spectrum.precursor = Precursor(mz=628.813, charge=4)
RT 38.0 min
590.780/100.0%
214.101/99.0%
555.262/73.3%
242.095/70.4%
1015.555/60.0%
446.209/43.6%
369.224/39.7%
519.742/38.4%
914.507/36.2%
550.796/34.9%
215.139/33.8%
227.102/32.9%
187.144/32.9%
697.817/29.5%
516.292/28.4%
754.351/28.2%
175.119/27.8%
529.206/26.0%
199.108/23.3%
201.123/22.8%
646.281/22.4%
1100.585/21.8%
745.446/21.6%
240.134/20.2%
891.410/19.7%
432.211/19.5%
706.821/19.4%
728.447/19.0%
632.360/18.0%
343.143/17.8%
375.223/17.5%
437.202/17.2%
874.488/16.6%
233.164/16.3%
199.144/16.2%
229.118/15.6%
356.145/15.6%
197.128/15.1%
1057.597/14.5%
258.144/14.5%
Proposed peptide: TRFDFSHFAAMTPEELEKVEK - high, 99%
Mods: none | Monoisotopic mass: 2511.2104 Da | Bonds covered: 10 of 20 | Observed mass: 2511.223 Da
Fragment ions: 199.11 = int(TP) | 201.12 = int(VE-CO) | 227.10 = int(PE) | 229.12 = int(VE) | 258.14 = y2-H2O | 356.15 = int(PEE) | 375.22 = y3 | 437.20 = b7-H2O 2+ | 446.21 = b7 2+ | 519.74 = b8 2+ | 550.80 = y9 2+ | 555.26 = b9 2+ | 590.78 = b10 2+ | 632.36 = y5 | 697.82 = b12-H2O 2+ | 706.82 = b12 2+ | 745.45 = y6 | 754.35 = b6 | 874.49 = y7 | 891.41 = b7 | 1100.59 = y9

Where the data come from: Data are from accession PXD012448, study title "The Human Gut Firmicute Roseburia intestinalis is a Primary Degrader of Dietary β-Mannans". Taxonomy: Roseburia intestinalis L1-82. Recorded for this sample: strain: L1-82; genome: PRJNA30005; medium: YCFA with 0.5% glucose; time: mid-exponential phase. Proteolysis: trypsin. Spectra were recorded on Q Exactive using HCD fragmentation.